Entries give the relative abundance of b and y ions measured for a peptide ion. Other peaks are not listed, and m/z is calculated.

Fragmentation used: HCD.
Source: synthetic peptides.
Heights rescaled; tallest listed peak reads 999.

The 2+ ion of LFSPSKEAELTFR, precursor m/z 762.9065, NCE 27
175.119 ; intensité 38 [y1]
261.160 ; intensité 204 [b2]
322.187 ; intensité 22 [y2]
348.192 ; intensité 100 [b3]
423.235 ; intensité 32 [y3]
445.245 ; intensité 7 [b4]
497.272 ; intensité 57 [y8^2+]
532.277 ; intensité 15 [b5]
536.319 ; intensité 78 [y4]
540.788 ; intensité 55 [y9^2+]
589.314 ; intensité 809 [y10^2+]
632.830 ; intensité 999 [y11^2+]
660.372 ; intensité 15 [b6]
665.362 ; intensité 39 [y5]
706.364 ; intensité 194 [y12^2+]
736.399 ; intensité 129 [y6]
789.414 ; intensité 31 [b7]
860.451 ; intensité 9 [b8]
865.441 ; intensité 201 [y7]
989.494 ; intensité 24 [b9]
993.536 ; intensité 68 [y8]
1080.568 ; intensité 73 [y9]
1102.578 ; intensité 11 [b10]
1177.621 ; intensité 285 [y10]
1264.653 ; intensité 164 [y11]
1350.694 ; intensité 6 [b12]
1411.722 ; intensité 11 [y12]

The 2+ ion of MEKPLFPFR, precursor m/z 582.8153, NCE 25
175.119 ; intensité 31 [y1]
261.090 ; intensité 112 [b2]
388.726 ; intensité 28 [y6^2+]
389.185 ; intensité 95 [b3]
419.240 ; intensité 69 [y3]
452.774 ; intensité 404 [y7^2+]
517.295 ; intensité 30 [y8^2+]
566.309 ; intensité 55 [y4]
599.322 ; intensité 17 [b5]
679.393 ; intensité 41 [y5]
746.391 ; intensité 34 [b6]
776.445 ; intensité 999 [y6]
904.540 ; intensité 82 [y7]
990.512 ; intensité 12 [b8]
1033.583 ; intensité 28 [y8]

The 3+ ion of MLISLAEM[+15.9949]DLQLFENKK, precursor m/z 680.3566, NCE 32
147.113 ; intensité 103 [y1]
245.132 ; intensité 999 [b2]
275.208 ; intensité 79 [y2]
358.216 ; intensité 102 [b3]
389.251 ; intensité 175 [y3]
445.248 ; intensité 113 [b4]
510.298 ; intensité 36 [y8^2+]
518.293 ; intensité 219 [y4]
567.811 ; intensité 22 [y9^2+]
641.329 ; intensité 108 [y10^2+]
665.362 ; intensité 444 [y5]
705.850 ; intensité 105 [y11^2+]
741.369 ; intensité 453 [y12^2+]
778.446 ; intensité 317 [y6]
797.911 ; intensité 203 [y13^2+]
841.427 ; intensité 633 [y14^2+]
897.969 ; intensité 503 [y15^2+]
906.504 ; intensité 238 [y7]
954.511 ; intensité 83 [y16^2+]
1019.588 ; intensité 198 [y8]
1134.615 ; intensité 219 [y9]
1281.651 ; intensité 80 [y10]
1410.693 ; intensité 88 [y11]
1481.730 ; intensité 68 [y12]
1681.847 ; intensité 26 [y14]

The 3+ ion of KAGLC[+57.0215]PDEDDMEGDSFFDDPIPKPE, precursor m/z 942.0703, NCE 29
148.060 ; intensité 74 [y1]
200.139 ; intensité 21 [b2]
245.113 ; intensité 999 [y2]
370.245 ; intensité 106 [b4]
373.208 ; intensité 80 [y3]
470.261 ; intensité 907 [y4]
530.276 ; intensité 227 [b5]
616.750 ; intensité 26 [b11^2+]
627.328 ; intensité 30 [b6]
680.398 ; intensité 304 [y6]
681.271 ; intensité 47 [b12^2+]
709.782 ; intensité 25 [b13^2+]
742.355 ; intensité 67 [b7]
767.295 ; intensité 41 [b14^2+]
795.425 ; intensité 70 [y7]
810.811 ; intensité 41 [b15^2+]
871.398 ; intensité 32 [b8]
910.452 ; intensité 176 [y8]
986.425 ; intensité 40 [b9]
1057.520 ; intensité 180 [y9]
1101.452 ; intensité 221 [b10]
1204.589 ; intensité 94 [y10]
1232.492 ; intensité 84 [b11]
1291.620 ; intensité 30 [y11]
1361.535 ; intensité 66 [b12]

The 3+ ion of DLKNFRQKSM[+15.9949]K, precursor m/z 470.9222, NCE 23
147.113 ; intensité 3 [y1]
229.118 ; intensité 5 [b2]
471.256 ; intensité 999 [b4]
527.777 ; intensité 16 [y8^2+]
591.824 ; intensité 45 [y9^2+]
648.366 ; intensité 4 [y10^2+]

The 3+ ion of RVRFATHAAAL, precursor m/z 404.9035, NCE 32
132.102 ; intensité 142 [y1]
203.139 ; intensité 79 [y2]
206.643 ; intensité 4 [b3^2+]
366.219 ; intensité 53 [b6^2+]
434.749 ; intensité 999 [b7^2+]
470.267 ; intensité 403 [b8^2+]
505.786 ; intensité 298 [b9^2+]
541.304 ; intensité 84 [b10^2+]
731.431 ; intensité 7 [b6]

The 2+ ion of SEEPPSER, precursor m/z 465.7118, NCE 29
175.119 ; intensité 109 [y1]
217.082 ; intensité 519 [b2]
244.627 ; intensité 110 [y4^2+]
293.153 ; intensité 561 [y5^2+]
304.162 ; intensité 14 [y2]
346.124 ; intensité 87 [b3]
391.194 ; intensité 54 [y3]
488.246 ; intensité 360 [y4]
585.299 ; intensité 999 [y5]
714.342 ; intensité 242 [y6]

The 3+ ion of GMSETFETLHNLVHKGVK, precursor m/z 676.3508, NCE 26
189.069 ; intensité 125 [b2]
276.101 ; intensité 53 [b3]
303.203 ; intensité 12 [y3]
405.144 ; intensité 27 [b4]
431.298 ; intensité 11 [y4]
506.192 ; intensité 13 [b5]
516.309 ; intensité 11 [y9^2+]
568.357 ; intensité 28 [y5]
623.375 ; intensité 59 [y11^2+]
667.425 ; intensité 14 [y6]
687.896 ; intensité 86 [y12^2+]
761.430 ; intensité 225 [y13^2+]
811.954 ; intensité 440 [y14^2+]
876.476 ; intensité 184 [y15^2+]
919.992 ; intensité 999 [y16^2+]
1031.611 ; intensité 14 [y9]

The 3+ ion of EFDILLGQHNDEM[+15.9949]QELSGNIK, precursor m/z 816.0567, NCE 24
147.113 ; intensité 42 [y1]
277.118 ; intensité 88 [b2]
392.145 ; intensité 281 [b3]
431.261 ; intensité 65 [y4]
505.229 ; intensité 191 [b4]
518.261 ; intensité 34 [y9^2+]
518.293 ; intensité 164 [y5]
618.313 ; intensité 162 [b5]
631.377 ; intensité 192 [y6]
706.328 ; intensité 31 [b12^2+]
731.397 ; intensité 56 [b6]
760.420 ; intensité 124 [y7]
765.846 ; intensité 187 [y13^2+]
829.876 ; intensité 48 [y14^2+]
858.386 ; intensité 999 [y15^2+]
888.479 ; intensité 83 [y8]
908.396 ; intensité 33 [b15^2+]
914.928 ; intensité 819 [y16^2+]
971.470 ; intensité 690 [y17^2+]
1028.012 ; intensité 155 [y18^2+]
1035.514 ; intensité 67 [y9]
1053.536 ; intensité 48 [b9]
1085.526 ; intensité 282 [y19^2+]
1164.557 ; intensité 38 [y10]
1279.583 ; intensité 31 [y11]
1393.626 ; intensité 60 [y12]
1411.649 ; intensité 23 [b12]

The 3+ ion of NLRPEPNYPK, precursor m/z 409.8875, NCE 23
147.113 ; intensité 74 [y1]
192.621 ; intensité 61 [b3^2+]
228.134 ; intensité 81 [b2]
244.166 ; intensité 267 [y2]
305.669 ; intensité 124 [b5^2+]
309.666 ; intensité 735 [y5^2+]
407.229 ; intensité 280 [y3]
422.714 ; intensité 448 [y7^2+]
500.764 ; intensité 999 [y8^2+]
521.272 ; intensité 291 [y4]
557.306 ; intensité 746 [y9^2+]
610.331 ; intensité 175 [b5]
618.325 ; intensité 678 [y5]
844.420 ; intensité 61 [y7]

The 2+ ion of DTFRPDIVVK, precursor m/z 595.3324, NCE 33
147.113 ; intensité 999 [y1]
217.082 ; intensité 74 [b2]
246.181 ; intensité 462 [y2]
345.250 ; intensité 61 [y3]
366.669 ; intensité 38 [b6^2+]
423.211 ; intensité 77 [b7^2+]
458.334 ; intensité 103 [y4]
472.745 ; intensité 52 [b8^2+]
520.251 ; intensité 52 [b4]
537.819 ; intensité 268 [y9^2+]
617.304 ; intensité 40 [b5]
670.413 ; intensité 39 [y6]
732.331 ; intensité 382 [b6]
845.415 ; intensité 487 [b7]
944.484 ; intensité 496 [b8]
1043.552 ; intensité 221 [b9]

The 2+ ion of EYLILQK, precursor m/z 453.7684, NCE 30
147.113 ; intensité 217 [y1]
251.173 ; intensité 18 [y4^2+]
275.171 ; intensité 310 [y2]
293.113 ; intensité 121 [b2]
307.715 ; intensité 28 [y5^2+]
388.255 ; intensité 999 [y3]
406.197 ; intensité 33 [b3]
501.340 ; intensité 653 [y4]
519.281 ; intensité 10 [b4]
614.424 ; intensité 470 [y5]
777.487 ; intensité 33 [y6]

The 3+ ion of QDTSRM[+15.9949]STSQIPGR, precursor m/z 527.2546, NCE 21
165.100 ; intensité 71 [y3^2+]
244.093 ; intensité 116 [b2]
285.672 ; intensité 25 [y5^2+]
329.188 ; intensité 999 [y6^2+]
329.193 ; intensité 999 [y3]
345.140 ; intensité 12 [b3]
379.711 ; intensité 21 [y7^2+]
411.674 ; intensité 19 [b7^2+]
442.277 ; intensité 288 [y4]
462.198 ; intensité 82 [b8^2+]
505.714 ; intensité 77 [b9^2+]
569.743 ; intensité 154 [b10^2+]
570.336 ; intensité 277 [y5]
626.285 ; intensité 137 [b11^2+]
657.368 ; intensité 362 [y6]
668.836 ; intensité 408 [y12^2+]
726.349 ; intensité 130 [y13^2+]
758.416 ; intensité 42 [y7]
845.448 ; intensité 18 [y8]
923.389 ; intensité 48 [b8]

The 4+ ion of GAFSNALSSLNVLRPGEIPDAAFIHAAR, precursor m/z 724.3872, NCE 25
175.119 ; intensité 37 [y1]
276.134 ; intensité 148 [b3]
317.193 ; intensité 36 [y3]
357.706 ; intensité 43 [y6^2+]
363.166 ; intensité 101 [b4]
393.224 ; intensité 36 [y7^2+]
428.743 ; intensité 89 [y8^2+]
454.252 ; intensité 85 [y4]
477.209 ; intensité 58 [b5]
534.783 ; intensité 398 [y10^2+]
540.958 ; intensité 64 [y15^3+]
548.246 ; intensité 197 [b6]
567.336 ; intensité 49 [y5]
649.690 ; intensité 107 [y18^3+]
661.330 ; intensité 119 [b7]
687.385 ; intensité 180 [y19^3+]
714.405 ; intensité 109 [y6]
716.396 ; intensité 456 [y20^3+]
732.883 ; intensité 322 [y14^2+]
745.406 ; intensité 999 [y21^3+]
783.101 ; intensité 826 [y22^3+]
785.442 ; intensité 76 [y7]
806.780 ; intensité 322 [y23^3+]
810.934 ; intensité 101 [y15^2+]
844.794 ; intensité 131 [y24^3+]
867.476 ; intensité 194 [y16^2+]
873.805 ; intensité 225 [y25^3+]
974.032 ; intensité 164 [y18^2+]
1068.558 ; intensité 194 [y10]
1074.090 ; intensité 68 [y20^2+]
1117.606 ; intensité 169 [y21^2+]
1464.759 ; intensité 54 [y14]